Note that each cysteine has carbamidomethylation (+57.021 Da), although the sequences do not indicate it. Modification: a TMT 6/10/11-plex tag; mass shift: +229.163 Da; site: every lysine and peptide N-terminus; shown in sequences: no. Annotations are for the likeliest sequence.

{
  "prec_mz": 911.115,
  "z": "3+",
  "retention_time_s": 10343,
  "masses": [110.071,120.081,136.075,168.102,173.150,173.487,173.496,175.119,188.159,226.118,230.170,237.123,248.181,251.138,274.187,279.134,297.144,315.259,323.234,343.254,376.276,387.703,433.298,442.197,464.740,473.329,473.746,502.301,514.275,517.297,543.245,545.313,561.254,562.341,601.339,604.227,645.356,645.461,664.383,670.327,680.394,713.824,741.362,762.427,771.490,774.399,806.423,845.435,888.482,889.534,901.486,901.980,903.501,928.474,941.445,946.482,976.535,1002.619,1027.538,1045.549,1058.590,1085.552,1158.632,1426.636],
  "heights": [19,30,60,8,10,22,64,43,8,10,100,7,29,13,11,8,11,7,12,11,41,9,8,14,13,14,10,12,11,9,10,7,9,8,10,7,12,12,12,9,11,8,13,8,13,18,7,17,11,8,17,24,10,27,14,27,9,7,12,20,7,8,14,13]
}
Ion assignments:
110.071 → imm(H)
120.081 → imm(F)
175.119 → y1
226.118 → internal PAG
230.170 → intact tag
517.297 → b2
645.356 → b3
670.327 → y6
713.824 → y14^2
741.362 → y7
774.399 → b4
845.435 → b5
928.474 → b6-H2O
941.445 → y9
946.482 → b6
1027.538 → b7-H2O
1045.549 → b7
1158.632 → b8
1426.636 → y14
Rank 1: WTQEATVLFPAGMEAEAHGVSDR
Confidence in the match: 99%
Modified residues: only the fixed ones; Calculated mass: 2730.3275 Da; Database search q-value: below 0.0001; Neutral mass: 2730.323 Da
Another precursor seems to contribute: TVDNFVALATGEK (2+), giving y1 376.276, b3 545.313, y3 562.341, b5 806.423, b7 976.535

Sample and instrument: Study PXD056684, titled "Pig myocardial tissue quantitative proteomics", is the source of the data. Sample origin: Sus scrofa domesticus. Recorded for this sample: strain: Large White; material: myocardial tissue. Digestion was done with trypsin. MS/MS on Orbitrap Fusion, fragmentation by HCD.